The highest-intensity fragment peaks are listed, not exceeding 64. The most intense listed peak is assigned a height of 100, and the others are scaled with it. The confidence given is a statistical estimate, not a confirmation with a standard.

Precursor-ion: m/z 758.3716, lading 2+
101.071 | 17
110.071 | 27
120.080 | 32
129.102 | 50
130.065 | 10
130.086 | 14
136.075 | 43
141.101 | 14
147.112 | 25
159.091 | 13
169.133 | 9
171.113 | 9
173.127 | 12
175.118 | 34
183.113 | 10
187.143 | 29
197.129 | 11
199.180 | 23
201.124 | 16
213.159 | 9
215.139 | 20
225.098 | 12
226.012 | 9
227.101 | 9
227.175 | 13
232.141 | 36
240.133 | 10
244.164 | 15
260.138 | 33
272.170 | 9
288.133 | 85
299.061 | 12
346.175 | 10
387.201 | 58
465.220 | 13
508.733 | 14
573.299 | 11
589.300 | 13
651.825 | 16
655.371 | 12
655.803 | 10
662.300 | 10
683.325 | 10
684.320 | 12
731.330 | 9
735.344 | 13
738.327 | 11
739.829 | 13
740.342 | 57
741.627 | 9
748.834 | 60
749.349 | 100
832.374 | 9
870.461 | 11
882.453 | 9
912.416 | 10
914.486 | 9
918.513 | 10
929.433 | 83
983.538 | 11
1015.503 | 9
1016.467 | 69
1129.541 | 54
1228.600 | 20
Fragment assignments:
m/z 175.118: y1
m/z 272.170: y2
m/z 573.299: y5
m/z 832.374: y8
m/z 929.433: y9
m/z 465.220: y9 2+
m/z 1016.467: y10
m/z 508.733: y10 2+
m/z 1129.541: y11
m/z 1228.600: y12
m/z 288.133: b2
m/z 387.201: b3
m/z 260.138: a2
m/z 159.091: imm. W
Potential peptides:
1. TWVISPGSN[+0.9840]DVSPR: high, 95%
Modifications: deamidation on N9
Chemical formula: C66H102N18O23
Matched intensity: 35%
Bond coverage: 8 of 13
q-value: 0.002
Measured neutral mass: 1514.729 Da

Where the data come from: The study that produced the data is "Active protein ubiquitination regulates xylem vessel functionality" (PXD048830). The sample originates from Arabidopsis thaliana. Recorded for this sample: material: seedling; treatment: dexamethasone (DEX); dose: 10 uM; time: 6 h; medium: Murashige and Skoog medium; extract: ubiquitin remnant (K-ε-GG) peptide immunoprecipitation. Enzymatic digestion was performed using trypsin. For these measurements the instrument was Q Exactive Plus and fragmentation was done by HCD.